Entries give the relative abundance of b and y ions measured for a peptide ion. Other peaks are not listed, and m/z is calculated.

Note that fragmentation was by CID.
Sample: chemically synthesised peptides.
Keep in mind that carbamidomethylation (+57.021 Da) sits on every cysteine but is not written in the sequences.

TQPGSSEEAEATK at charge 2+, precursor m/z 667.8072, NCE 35
[230.114, 182] "b2"; [248.160, 3] "y2"; [319.198, 10] "y3"; [327.166, 2] "b3"
[384.188, 3] "b4"; [389.185, 1] "y7^2"; [432.701, 1] "y8^2"; [448.240, 6] "y4"
[471.220, 5] "b5"; [476.217, 1] "y9^2"; [519.277, 7] "y5"; [553.254, 1000] "y11^2"
[558.252, 4] "b6"; [617.283, 5] "y12^2"; [648.320, 7] "y6"; [687.294, 2] "b7"
[777.362, 9] "y7"; [816.337, 3] "b8"; [864.395, 20] "y8"; [887.374, 4] "b9"
[951.427, 11] "y9"; [1008.448, 15] "y10"; [1016.417, 8] "b10"; [1087.454, 16] "b11"
[1105.501, 670] "y11"; [1188.501, 6] "b12"

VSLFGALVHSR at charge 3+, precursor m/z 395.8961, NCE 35
[131.579, 1] "y2^2"; [175.119, 2] "y1"; [187.108, 100] "b2"; [200.109, 3] "y3^2"
[249.643, 4] "y4^2"; [262.151, 5] "y2"; [300.192, 9] "b3"; [306.185, 5] "y5^2"
[341.703, 9] "y6^2"; [370.214, 155] "y7^2"; [399.210, 4] "y3"; [443.748, 397] "y8^2"
[447.260, 13] "b4"; [462.769, 1] "b9^2"; [498.278, 14] "y4"; [500.290, 1000] "y9^2"
[504.282, 1] "b5"; [543.806, 477] "y10^2"; [575.319, 3] "b6"; [611.362, 7] "y5"
[682.399, 1] "y6"; [688.403, 6] "b7"; [739.421, 9] "y7"; [886.489, 1] "y8"

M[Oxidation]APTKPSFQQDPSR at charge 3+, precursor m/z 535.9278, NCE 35
[175.119, 4] "y1"; [180.106, 2] "y3^2"; [219.080, 128] "b2"; [262.151, 3] "y2"
[273.141, 1] "b5^2"; [301.648, 6] "y5^2"; [316.133, 3] "b3"; [321.668, 1] "b6^2"
[359.204, 140] "y3"; [365.678, 8] "y6^2"; [417.180, 7] "b4"; [438.718, 10] "b8^2"
[439.212, 15] "y7^2"; [474.231, 59] "y4"; [482.728, 6] "y8^2"; [502.747, 38] "b9^2"
[531.254, 1] "y9^2"; [545.275, 7] "b5"; [566.776, 12] "b10^2"; [595.302, 11] "y10^2"
[602.289, 72] "y5"; [624.290, 89] "b11^2"; [642.328, 3] "b6"; [645.826, 27] "y11^2"
[672.816, 7] "b12^2"; [694.352, 1000] "y12^2"; [729.870, 30] "y13^2"; [730.348, 44] "y6"
[876.428, 13] "b8"; [877.416, 10] "y7"; [964.448, 2] "y8"; [1004.487, 8] "b9"
[1061.501, 17] "y9"; [1132.546, 1] "b10"; [1189.596, 1] "y10"; [1290.644, 1] "y11"

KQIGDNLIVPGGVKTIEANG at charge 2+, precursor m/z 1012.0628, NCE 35
[370.245, 18] "b3"; [390.162, 36] "y4"; [427.266, 16] "b4"; [473.254, 18] "y10^2"
[503.246, 12] "y5"; [542.293, 98] "b5"; [568.327, 23] "b11^2"; [571.314, 21] "y12^2"
[604.294, 33] "y6"; [646.372, 14] "b13^2"; [656.336, 33] "b6"; [684.398, 13] "y14^2"
[710.420, 37] "b14^2"; [732.389, 66] "y7"; [741.420, 25] "y15^2"; [769.420, 122] "b7"
[817.485, 442] "b16^2"; [827.444, 37] "y17^2"; [831.457, 34] "y8"; [882.007, 126] "b17^2"
[882.504, 256] "b8"; [888.479, 52] "y9"; [917.525, 93] "b18^2"; [945.500, 112] "y10"
[974.547, 331] "b19^2"; [981.573, 952] "b9"; [1042.553, 1000] "y11"; [1078.625, 29] "b10"
[1135.647, 20] "b11"; [1141.621, 280] "y12"; [1192.668, 21] "b12"; [1254.705, 76] "y13"
[1291.737, 66] "b13"; [1367.789, 39] "y14"; [1419.832, 45] "b14"; [1481.832, 130] "y15"
[1520.880, 10] "b15"; [1596.859, 10] "y16"; [1633.964, 19] "b16"; [1653.881, 37] "y17"
[1763.006, 3] "b17"; [1766.965, 34] "y18"; [1895.023, 1] "y19"

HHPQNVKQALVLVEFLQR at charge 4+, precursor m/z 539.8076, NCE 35
[167.417, 4] "b4^3"; [175.119, 45] "y1"; [205.431, 6] "b5^3"; [208.634, 9] "y3^2"
[238.454, 2] "b6^3"; [275.125, 13] "b2"; [281.152, 17] "b7^3"; [282.169, 44] "y4^2"
[303.178, 155] "y2"; [346.690, 31] "y5^2"; [347.518, 15] "b9^3"; [357.178, 29] "b6^2"
[372.178, 15] "b3"; [385.212, 34] "b10^3"; [396.224, 135] "y6^2"; [416.262, 166] "y3"
[418.235, 81] "b11^3"; [421.225, 22] "b7^2"; [452.766, 119] "y7^2"; [455.930, 667] "b12^3"
[485.254, 26] "b8^2"; [488.953, 1000] "b13^3"; [500.236, 53] "b4"; [502.300, 135] "y8^2"
[531.967, 401] "b14^3"; [558.842, 5] "y9^2"; [563.330, 336] "y4"; [577.315, 102] "b10^2"
[580.990, 315] "b15^3"; [594.361, 23] "y10^2"; [595.684, 23] "y15^3"; [614.279, 35] "b5"
[626.849, 559] "b11^2"; [628.035, 163] "y16^3"; [658.390, 33] "y11^2"; [673.721, 40] "y17^3"
[683.391, 857] "b12^2"; [692.373, 357] "y5"; [713.348, 31] "b6"; [722.438, 21] "y12^2"
[732.925, 244] "b13^2"; [771.972, 17] "y13^2"; [791.441, 140] "y6"; [797.447, 329] "b14^2"
[841.443, 9] "b7"; [870.981, 137] "b15^2"; [893.023, 8] "y15^2"; [904.525, 28] "y7"
[927.523, 7] "b16^2"; [941.549, 5] "y16^2"; [969.501, 3] "b8"; [991.552, 2] "b17^2"
[1003.594, 3] "y8"; [1010.079, 3] "y17^2"; [1116.678, 1] "y9"; [1187.715, 1] "y10"
[1252.691, 1] "b11"; [1464.843, 1] "b13"